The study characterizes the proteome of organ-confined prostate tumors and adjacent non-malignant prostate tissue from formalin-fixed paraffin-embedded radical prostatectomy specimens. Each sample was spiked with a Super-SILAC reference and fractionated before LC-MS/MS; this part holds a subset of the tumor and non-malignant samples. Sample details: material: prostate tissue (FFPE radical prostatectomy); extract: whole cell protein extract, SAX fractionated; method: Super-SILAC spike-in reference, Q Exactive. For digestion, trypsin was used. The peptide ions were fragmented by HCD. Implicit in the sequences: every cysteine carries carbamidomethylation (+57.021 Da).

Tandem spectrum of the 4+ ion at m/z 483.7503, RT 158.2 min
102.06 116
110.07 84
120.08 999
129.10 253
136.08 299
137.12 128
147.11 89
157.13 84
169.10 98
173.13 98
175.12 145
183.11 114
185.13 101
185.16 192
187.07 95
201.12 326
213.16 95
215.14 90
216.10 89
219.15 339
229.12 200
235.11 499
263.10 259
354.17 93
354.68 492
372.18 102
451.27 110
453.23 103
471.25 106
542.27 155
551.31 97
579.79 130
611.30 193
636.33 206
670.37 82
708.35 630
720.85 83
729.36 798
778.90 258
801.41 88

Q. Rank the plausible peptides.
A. IDFVGELNDKMKGFYR
Chance of being right: 99%

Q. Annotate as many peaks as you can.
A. y1 (175.12), y4 (542.27), y5 (670.37), y6 (801.41), y9^2+ (579.79), y10^2+ (636.33), y12^2+ (729.36), y13^2+ (778.90), b2 (229.12), y12-NH3^2+ (720.85), a2 (201.12), internal-GE (187.07), internal-DF-CO (235.11), internal-DF (263.10), immonium E (102.06), immonium F (120.08), immonium Y (136.08)

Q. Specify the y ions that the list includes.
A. y1, y4, y5, y6, y9, y10, y12 and y13.

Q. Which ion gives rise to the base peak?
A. m/z 120.08 is due to immonium F, that is, the immonium ion of phenylalanine.

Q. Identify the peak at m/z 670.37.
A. At m/z 670.37: y5, corresponding to the last 5 residues (KGFYR), charge 1+.

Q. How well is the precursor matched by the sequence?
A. Calculated m/z 483.7476 implies an error of +5.7 ppm.